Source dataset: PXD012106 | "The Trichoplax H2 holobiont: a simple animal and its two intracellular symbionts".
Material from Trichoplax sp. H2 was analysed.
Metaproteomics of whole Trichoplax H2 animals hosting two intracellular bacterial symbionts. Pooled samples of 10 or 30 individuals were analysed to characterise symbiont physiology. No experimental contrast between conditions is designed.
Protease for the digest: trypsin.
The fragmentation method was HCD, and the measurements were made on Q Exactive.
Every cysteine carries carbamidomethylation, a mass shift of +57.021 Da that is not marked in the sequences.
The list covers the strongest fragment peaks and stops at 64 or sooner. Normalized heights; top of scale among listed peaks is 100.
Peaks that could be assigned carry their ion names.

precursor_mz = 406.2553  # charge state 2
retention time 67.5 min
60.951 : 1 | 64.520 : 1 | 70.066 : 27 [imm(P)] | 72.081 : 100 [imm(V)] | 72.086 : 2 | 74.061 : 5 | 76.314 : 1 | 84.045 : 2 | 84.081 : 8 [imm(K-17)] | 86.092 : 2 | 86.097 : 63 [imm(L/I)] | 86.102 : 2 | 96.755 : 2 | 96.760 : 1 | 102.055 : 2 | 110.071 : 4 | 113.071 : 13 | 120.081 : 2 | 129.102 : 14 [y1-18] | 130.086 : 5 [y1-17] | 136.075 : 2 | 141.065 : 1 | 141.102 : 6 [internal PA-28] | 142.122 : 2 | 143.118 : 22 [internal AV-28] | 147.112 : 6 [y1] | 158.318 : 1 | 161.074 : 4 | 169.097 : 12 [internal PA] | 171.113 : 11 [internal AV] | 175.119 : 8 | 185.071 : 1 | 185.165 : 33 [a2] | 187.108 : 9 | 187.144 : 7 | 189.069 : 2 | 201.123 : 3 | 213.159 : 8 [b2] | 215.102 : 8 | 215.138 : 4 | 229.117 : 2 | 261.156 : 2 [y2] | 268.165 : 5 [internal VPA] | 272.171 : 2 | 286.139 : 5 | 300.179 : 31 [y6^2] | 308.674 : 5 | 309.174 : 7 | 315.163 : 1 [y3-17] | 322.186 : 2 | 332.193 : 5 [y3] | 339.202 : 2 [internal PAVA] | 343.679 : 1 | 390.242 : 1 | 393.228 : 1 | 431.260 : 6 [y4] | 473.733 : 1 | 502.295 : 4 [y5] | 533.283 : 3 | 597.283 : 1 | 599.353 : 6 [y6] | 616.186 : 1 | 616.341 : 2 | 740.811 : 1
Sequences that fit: {"LVPAVANK": "99%"}
Molecular formula: C37H66N10O10
Mass error: -0.4 ppm
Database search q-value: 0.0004
Source protein: Aminopeptidase (TRIADDRAFT_22803, B3RRX5)
Location: 564-571
Measured neutral mass: 810.496 Da